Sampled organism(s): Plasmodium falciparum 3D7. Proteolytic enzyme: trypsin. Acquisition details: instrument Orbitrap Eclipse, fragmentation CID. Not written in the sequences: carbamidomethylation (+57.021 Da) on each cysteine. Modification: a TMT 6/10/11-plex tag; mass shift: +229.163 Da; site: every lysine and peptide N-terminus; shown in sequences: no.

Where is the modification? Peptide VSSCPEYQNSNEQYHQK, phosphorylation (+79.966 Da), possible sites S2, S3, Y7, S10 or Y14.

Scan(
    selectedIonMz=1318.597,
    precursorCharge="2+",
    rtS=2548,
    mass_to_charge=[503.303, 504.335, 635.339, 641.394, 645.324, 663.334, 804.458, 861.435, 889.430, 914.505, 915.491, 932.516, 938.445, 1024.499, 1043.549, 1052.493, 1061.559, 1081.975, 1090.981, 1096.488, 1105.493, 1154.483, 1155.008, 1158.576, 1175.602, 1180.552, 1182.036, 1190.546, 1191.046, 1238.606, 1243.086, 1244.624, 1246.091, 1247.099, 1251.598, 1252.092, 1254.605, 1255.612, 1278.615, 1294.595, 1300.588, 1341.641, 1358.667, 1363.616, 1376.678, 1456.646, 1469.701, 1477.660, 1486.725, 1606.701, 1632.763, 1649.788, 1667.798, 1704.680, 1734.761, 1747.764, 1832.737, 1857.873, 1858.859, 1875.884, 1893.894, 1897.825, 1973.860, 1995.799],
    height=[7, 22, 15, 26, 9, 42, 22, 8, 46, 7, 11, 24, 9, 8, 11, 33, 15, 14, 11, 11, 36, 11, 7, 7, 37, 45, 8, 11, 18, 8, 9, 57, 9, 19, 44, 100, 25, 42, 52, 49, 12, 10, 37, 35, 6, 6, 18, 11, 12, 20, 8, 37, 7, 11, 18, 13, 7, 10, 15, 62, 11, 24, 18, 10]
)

So it is S10: VSSCPEYQNS(+79.97)NEQYHQK. With the modification on S10 there is a fit to b7 at 1052.493, b8 at 1180.552 and b9 at 1294.595; with it on Y7 there is not. The site that agrees with y4 at 804.458, y5 at 932.516 and y7 at 1175.602 is S10 and not Y14. Compatible with b6 at 889.430, b8 at 1180.552 and b9 at 1294.595: S10. Not compatible: S3.

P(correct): 0.99
Fragment ions: 504.335 is y2; 641.394 is y3; 804.458 is y4; 932.516 is y5; 1061.559 is y6; 1175.602 is y7; 1456.646 is y9; 1747.764 is y11; 1973.860 is y13; 1154.483 is y16++; 503.303 is b3; 663.334 is b4; 889.430 is b6; 1052.493 is b7; 1180.552 is b8; 1294.595 is b9; 1704.680 is b12; 1832.737 is b13; 1995.799 is b14; 915.491 is y5-NH3; 1043.549 is y6-H2O; 1158.576 is y7-NH3; 1244.624 is y8-H3PO4; 1358.667 is y9-H3PO4; 1486.725 is y10-H3PO4; 1649.788 is y11-H3PO4; 1875.884 is y13-H3PO4; 938.445 is y13-H3PO4++; 1105.493 is y16-H3PO4++; 645.324 is b4-H2O; 1363.616 is b10-H3PO4; 1477.660 is b11-H3PO4; 1606.701 is b12-H3PO4; 1734.761 is b13-H3PO4; 1897.825 is b14-H3PO4; 1081.975 is b16-H3PO4++; 635.339 is a4; 861.435 is a6; 1024.499 is a7